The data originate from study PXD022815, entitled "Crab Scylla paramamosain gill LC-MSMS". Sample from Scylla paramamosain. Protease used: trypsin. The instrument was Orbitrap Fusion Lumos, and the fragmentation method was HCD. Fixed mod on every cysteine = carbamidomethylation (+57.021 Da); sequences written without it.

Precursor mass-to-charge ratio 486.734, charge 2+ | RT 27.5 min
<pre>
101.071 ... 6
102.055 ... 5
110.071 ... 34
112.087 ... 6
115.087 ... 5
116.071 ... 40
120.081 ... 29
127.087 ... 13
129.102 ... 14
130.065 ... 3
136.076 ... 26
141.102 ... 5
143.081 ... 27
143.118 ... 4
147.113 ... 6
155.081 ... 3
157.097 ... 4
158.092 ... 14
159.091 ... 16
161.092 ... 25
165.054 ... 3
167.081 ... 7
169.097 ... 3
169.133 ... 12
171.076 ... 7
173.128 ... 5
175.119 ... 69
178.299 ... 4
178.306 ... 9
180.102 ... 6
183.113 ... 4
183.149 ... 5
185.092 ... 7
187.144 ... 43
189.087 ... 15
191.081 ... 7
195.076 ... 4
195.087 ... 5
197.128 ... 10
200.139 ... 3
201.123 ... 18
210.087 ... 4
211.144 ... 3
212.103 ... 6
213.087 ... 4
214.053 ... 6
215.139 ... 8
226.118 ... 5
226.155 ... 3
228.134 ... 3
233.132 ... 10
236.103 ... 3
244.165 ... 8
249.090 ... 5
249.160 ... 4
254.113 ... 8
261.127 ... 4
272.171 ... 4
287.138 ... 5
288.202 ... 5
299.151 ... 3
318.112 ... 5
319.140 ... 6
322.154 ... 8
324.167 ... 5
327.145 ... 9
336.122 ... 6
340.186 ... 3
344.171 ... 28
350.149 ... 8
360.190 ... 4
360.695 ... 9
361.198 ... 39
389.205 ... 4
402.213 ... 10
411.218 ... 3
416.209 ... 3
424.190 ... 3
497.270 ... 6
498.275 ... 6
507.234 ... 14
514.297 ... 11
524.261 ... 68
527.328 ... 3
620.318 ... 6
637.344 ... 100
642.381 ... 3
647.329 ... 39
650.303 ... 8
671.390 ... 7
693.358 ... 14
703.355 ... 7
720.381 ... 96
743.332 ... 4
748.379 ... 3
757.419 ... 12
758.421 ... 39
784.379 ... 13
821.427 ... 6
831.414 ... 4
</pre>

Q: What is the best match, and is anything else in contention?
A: {"STM[Oxidation]LYWR": 0.99}

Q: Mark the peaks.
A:
- R-NH3 immonium, 112.087
- Y immonium, 136.076
- y1-NH3, 158.092
- W immonium, 159.091
- a2, 161.092
- b2-H2O, 171.076
- y1, 175.119
- b2, 189.087
- b3-H2O, 318.112
- b3, 336.122
- y2-NH3, 344.171
- y2, 361.198
- int M[Oxidation]LY, 424.190
- y3-NH3, 507.234
- y3, 524.261
- y4-NH3, 620.318
- y4, 637.344
- y5-CH4SO, 720.381
- y5, 784.379
- y6-CH4SO, 821.427

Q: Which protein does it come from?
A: Proteasome subunit beta (O3P69_014914, A0AAW0TZX2), residues 111 to 117.